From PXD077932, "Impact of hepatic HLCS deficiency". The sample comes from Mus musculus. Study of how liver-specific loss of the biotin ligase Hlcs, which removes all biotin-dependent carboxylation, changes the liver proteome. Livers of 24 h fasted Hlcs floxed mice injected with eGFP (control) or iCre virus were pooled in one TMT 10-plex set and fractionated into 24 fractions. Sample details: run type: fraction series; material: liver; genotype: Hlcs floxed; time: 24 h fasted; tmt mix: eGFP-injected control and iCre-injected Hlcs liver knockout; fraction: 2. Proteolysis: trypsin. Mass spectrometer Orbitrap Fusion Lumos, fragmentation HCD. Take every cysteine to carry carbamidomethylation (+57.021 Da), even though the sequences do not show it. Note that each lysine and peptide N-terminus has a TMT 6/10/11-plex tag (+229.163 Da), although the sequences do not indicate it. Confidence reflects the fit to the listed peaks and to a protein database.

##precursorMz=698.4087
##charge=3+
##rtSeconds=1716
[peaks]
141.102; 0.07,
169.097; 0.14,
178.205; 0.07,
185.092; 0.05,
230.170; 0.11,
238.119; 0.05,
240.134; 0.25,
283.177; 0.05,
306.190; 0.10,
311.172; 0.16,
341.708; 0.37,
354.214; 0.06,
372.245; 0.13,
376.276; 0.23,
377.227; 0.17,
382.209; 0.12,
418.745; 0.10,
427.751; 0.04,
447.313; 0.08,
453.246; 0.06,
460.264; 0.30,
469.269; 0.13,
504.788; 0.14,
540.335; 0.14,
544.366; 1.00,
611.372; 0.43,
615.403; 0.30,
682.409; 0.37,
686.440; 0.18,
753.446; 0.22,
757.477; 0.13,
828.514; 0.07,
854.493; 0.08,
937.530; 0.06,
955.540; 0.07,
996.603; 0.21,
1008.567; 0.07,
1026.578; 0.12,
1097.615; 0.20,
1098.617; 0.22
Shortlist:
  AAPAAAATTAAPAAAAAPAK, 99%
Molecular formula: C87[13C]8H159N23[15N]2O27 | Monoisotopic mass: 2092.2046 Da | Precursor error: -0.2 ppm | Bond coverage: 16 of 19 | Termini: one end was not made by the enzyme | Stretches of unproven order: A1-A2, P3-A4, P12-A13
Fragment matches: 544.366 is y3; 611.372 is b5; 682.409 is b6; 615.403 is y4; 240.134 is APA internal; 376.276 is y1; 753.446 is b7; 1098.617 is b11 13C; 996.603 is y9; 1097.615 is b11; 686.440 is y5; 311.172 is APAA internal; 169.097 is AP internal; 540.335 is b4; 757.477 is y6; 372.245 is b2; 1026.578 is b10; 382.209 is PAAAA internal; 230.170 is tag ion; 447.313 is y2; 854.493 is b8; 1008.567 is b10-H2O; 141.102 is AP-CO internal; 828.514 is y7; 955.540 is b9; 937.530 is b9-H2O; 453.246 is PAAAAA internal